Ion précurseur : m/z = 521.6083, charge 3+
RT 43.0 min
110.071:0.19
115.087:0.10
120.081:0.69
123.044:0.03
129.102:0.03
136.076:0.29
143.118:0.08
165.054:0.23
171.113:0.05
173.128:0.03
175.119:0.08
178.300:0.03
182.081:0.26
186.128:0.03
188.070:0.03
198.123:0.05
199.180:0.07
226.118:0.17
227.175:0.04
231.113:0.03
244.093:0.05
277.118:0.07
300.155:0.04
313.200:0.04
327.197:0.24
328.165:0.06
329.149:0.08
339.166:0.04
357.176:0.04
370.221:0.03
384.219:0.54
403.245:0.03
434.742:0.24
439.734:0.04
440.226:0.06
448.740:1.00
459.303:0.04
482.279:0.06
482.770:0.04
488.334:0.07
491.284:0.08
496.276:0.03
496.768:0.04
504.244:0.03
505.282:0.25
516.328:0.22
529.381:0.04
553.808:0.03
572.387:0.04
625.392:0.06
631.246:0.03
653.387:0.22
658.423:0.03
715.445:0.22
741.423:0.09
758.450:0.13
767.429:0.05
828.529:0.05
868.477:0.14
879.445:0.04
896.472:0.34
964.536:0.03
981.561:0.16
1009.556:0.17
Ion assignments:
  110.071 Imm-H
  120.081 b2-NH3(2+)
  136.076 Imm-Y
  182.081 y1
  198.123 internal-PQ-CO
  226.118 internal-PQ
  244.093 internal-NE
  327.197 b5(2+)
  329.149 y2
  339.166 internal-NEL-H2O
  357.176 internal-NEL
  384.219 b6(2+)
  403.245 b3
  439.734 b7-H2O(2+)
  440.226 b7-NH3(2+)
  448.740 b7(2+)
  488.334 a4
  496.276 b8-H2O(2+)
  496.768 b8-NH3(2+)
  505.282 b8(2+)
  516.328 b4
  553.808 b9(2+)
  625.392 a5
  653.387 b5
  767.429 b6
  868.477 a7
  879.445 b7-NH3
  896.472 b7
  981.561 a8
  1009.556 b8
Likeliest peptide: RVFLHNELPQFY (confidence 0.99)
Chemical formula: C75H107N19O18 | Monoisotopic mass: 1561.8041 Da | Mass error: -0.7 ppm | Bond coverage: 9 of 11 | Order not fixed by the main ion series: R1-F3

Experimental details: The sample is from Scylla paramamosain. Digestion of the proteins employed trypsin. Spectra from Orbitrap Fusion Lumos, fragmentation method HCD.